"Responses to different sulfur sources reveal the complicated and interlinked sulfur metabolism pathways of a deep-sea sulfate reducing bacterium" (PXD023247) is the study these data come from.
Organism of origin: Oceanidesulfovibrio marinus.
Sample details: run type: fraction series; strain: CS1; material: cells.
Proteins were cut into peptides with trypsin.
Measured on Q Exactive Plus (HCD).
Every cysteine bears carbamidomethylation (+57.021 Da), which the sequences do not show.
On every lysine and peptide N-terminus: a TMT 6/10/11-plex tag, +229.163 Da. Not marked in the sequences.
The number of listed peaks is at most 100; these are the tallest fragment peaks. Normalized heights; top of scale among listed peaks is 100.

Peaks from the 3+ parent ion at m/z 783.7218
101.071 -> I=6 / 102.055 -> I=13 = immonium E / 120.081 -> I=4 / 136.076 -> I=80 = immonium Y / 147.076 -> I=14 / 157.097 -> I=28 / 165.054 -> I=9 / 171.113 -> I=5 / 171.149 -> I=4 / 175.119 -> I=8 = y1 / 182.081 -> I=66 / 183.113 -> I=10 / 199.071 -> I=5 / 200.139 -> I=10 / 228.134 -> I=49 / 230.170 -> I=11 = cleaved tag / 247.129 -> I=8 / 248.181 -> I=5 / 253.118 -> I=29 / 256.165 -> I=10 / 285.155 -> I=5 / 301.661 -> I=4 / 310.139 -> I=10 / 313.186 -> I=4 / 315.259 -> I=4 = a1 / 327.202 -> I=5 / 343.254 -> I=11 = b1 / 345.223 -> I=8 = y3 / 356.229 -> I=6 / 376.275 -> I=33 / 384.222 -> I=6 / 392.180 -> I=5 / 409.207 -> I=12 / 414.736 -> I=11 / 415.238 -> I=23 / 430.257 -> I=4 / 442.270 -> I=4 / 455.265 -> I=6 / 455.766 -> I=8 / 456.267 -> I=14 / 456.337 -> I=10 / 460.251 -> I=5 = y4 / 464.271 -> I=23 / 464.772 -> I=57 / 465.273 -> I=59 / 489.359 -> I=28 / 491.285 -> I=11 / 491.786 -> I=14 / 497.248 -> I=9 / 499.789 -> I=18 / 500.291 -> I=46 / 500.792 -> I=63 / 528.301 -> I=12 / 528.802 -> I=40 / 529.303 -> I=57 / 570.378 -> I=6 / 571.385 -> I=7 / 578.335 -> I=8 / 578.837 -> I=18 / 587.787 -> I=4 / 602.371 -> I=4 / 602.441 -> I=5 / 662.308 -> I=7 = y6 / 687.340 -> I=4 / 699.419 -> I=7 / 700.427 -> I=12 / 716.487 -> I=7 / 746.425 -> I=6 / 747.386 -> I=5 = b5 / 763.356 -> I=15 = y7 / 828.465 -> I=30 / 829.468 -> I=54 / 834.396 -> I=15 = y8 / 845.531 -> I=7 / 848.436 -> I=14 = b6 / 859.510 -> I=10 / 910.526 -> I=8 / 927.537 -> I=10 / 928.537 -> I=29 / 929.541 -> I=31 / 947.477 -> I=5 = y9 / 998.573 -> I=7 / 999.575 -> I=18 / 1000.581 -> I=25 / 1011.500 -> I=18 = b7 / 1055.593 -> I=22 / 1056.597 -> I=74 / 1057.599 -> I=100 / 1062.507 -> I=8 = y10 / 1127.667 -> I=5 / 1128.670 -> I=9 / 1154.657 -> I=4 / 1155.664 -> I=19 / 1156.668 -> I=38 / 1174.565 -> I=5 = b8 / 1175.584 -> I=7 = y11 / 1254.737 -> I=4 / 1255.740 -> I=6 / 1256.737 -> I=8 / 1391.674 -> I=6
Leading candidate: ISGMETYYLDLATSDDAVR
Match confidence: probable
Theoretical neutral mass: 2348.1409 Da | Precursor mass error: +1.1 ppm | Intensity explained: 14% | Backbone bonds with an ion: 13 of 18 | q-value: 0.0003 | Precursor neutral mass: 2348.144 Da